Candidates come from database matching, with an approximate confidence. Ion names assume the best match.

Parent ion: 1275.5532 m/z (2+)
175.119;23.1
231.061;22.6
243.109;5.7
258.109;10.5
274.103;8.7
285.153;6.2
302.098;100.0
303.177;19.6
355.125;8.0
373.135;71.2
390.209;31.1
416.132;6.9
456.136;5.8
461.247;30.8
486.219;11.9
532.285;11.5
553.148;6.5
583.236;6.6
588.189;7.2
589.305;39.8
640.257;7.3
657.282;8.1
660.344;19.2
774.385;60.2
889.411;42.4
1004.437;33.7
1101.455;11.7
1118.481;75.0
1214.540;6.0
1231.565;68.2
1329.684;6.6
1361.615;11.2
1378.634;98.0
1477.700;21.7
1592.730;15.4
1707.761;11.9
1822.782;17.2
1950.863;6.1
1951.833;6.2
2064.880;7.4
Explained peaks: 175.119 [y1 +R]; 303.177 [y3 +GA]; 390.209 [y4 +S]; 461.247 [y5 +A]; 532.285 [y6 +A]; 589.305 [y7 +G]; 660.344 [y8 +A]; 774.385 [y9 +N]; 889.411 [y10 +D]; 1004.437 [y11 +D]; 1118.481 [y12 +N]; 1231.565 [y13 +L]; 1378.634 [y14 +F]; 1477.700 [y15 +V]; 1592.730 [y16 +D]; 1707.761 [y17 +D]; 1822.782 [y18 +D]; 2064.880 [y21 +NGA]; 231.061 [b2 +DD]; 302.098 [b3 +A]; 373.135 [b4 +A]; 486.219 [b5 +L]; 657.282 [b7 +NG]; 1101.455 [y12-NH3]; 1214.540 [y13-NH3]; 1361.615 [y14-NH3]; 355.125 [b4-H2O]; 583.236 [b6-NH3]; 640.257 [b7-NH3]; 274.103 [a3]; 243.109 [int NGA]; 258.109 [int DAA]
Candidate: DDAALNGADDDVFLNDDNAGAASGAR - 99%
Intensity explained: 95%; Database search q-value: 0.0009; Species: Spodoptera frugiperda

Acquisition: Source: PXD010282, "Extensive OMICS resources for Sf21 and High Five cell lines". Species listed for the study: Spodoptera frugiperda and Trichoplusia ni. Conditions of this sample: strain: Sf21; material: cells; extract: tryptic peptides, high pH reversed-phase prefractionated; method: MaxQuant Andromeda peak list, HCD FTMS. Digestion of the proteins employed trypsin. Where isotope peaks gave a fragment's charge, it was converted to its singly charged m/z.